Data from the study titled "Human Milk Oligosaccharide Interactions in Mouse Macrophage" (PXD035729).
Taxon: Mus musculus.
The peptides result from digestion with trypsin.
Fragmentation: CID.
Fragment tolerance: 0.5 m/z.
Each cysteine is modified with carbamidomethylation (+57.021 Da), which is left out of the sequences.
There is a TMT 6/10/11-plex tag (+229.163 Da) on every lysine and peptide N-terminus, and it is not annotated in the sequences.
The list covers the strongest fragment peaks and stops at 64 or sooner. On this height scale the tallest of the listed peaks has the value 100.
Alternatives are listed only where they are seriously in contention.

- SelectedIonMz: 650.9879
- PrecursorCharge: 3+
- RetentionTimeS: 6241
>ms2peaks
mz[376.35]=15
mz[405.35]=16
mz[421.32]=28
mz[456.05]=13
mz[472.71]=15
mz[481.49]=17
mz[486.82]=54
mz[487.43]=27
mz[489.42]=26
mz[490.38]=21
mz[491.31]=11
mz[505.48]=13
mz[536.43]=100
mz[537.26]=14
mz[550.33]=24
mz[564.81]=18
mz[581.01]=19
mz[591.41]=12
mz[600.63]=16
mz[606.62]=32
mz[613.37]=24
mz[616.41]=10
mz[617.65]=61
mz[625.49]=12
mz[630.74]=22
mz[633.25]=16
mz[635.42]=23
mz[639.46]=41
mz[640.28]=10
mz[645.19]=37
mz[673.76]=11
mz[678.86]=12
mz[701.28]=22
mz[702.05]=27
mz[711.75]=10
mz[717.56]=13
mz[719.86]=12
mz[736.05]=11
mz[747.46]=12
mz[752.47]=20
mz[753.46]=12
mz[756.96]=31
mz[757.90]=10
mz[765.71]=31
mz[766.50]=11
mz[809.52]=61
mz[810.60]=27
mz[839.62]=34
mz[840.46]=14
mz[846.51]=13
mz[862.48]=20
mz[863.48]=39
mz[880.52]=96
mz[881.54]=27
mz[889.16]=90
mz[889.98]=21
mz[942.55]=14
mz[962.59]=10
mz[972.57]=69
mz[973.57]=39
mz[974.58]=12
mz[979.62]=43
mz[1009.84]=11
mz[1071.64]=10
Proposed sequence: YMEVGYVDNTEFVR
Assignment confidence: secure, 99%
Modifications: only the fixed ones; Monoisotopic mass: 1949.9396 Da; Error: +1.2 ppm; Explained intensity: 52%; Backbone bonds with an ion: 8 of 13; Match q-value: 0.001; Observed mass: 1949.942 Da; Residues whose order the peaks leave open: Y1-V4, D8-T10
Fragment assignments:
421.32	y3
536.43	b7^2
550.33	y4
600.63	y10^2
625.49	a3
635.42	b3-H2O
645.19	parent-H2O^3
747.46	y6-H2O
752.47	b4
753.46	b4 M+1
756.96	b11-H2O^2
765.71	b11^2 or y6
809.52	b5
810.60	b5 M+1
839.62	b12^2
880.52	y7
881.54	y7 M+1
889.16	b13^2
962.59	y8-NH3
972.57	b6
973.57	b6 M+1
979.62	y8
1071.64	b7